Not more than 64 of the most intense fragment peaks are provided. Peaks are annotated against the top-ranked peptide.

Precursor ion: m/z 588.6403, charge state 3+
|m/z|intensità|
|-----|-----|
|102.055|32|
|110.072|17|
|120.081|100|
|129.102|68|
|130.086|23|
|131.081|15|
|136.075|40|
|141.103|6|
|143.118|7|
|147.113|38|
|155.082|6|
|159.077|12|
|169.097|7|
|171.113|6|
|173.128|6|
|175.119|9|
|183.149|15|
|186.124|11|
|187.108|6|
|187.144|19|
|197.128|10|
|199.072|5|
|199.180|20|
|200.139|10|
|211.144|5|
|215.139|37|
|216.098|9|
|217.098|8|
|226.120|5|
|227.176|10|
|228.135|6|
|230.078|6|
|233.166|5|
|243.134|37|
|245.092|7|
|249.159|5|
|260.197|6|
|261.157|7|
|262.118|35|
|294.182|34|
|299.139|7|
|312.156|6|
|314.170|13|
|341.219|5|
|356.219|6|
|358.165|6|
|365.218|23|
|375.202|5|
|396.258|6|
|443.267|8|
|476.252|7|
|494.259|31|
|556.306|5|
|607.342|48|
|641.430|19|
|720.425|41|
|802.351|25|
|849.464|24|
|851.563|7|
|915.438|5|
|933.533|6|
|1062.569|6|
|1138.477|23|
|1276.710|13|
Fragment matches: y1 +K (147.113); y2 +F (294.182); y3 +A (365.218); y4 +E (494.259); y5 +I (607.342); y6 +I (720.425); y7 +E (849.464); b7 (802.351); b8 +L (915.438); y1-H2O (129.102); y1-NH3 (130.086); y4-H2O (476.252); int. IEA (314.170); int. LEI (356.219); Imm-E (102.055); Imm-F (120.081)
Sequence: LKDNDSELEIIEAFK
Match probability: 0.99
Molecular formula: C78H126N18O28
Calculated monoisotopic mass: 1762.8989 Da
Bond coverage: 8 of 14
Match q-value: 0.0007
Observed mass: 1762.899 Da
Stretches of unproven order: L1-E7

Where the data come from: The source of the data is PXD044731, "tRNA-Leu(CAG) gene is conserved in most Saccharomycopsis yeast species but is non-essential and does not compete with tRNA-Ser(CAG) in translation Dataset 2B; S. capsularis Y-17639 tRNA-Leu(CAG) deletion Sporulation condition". Origin (species): Saccharomycopsis capsularis. Cells scraped from YM agar after 24 days; Preomics iST lysis, LysC/trypsin digestion, optional iST fractionation; C18 nanoLC (60 or 180 min gradient) on Q Exactive, data-dependent top-12 HCD. Sample conditions: strain: NRRL Y-17639; genotype: tRNA-Leu(CAG) deletion; material: cells; treatment: sporulation condition; medium: YM agar; time: 24 days at 25 °C. Enzyme used for proteolysis: trypsin. The peptides were measured on Q Exactive. The peak lists were processed by MaxQuant, which moves fragments of known charge to their 1+ m/z.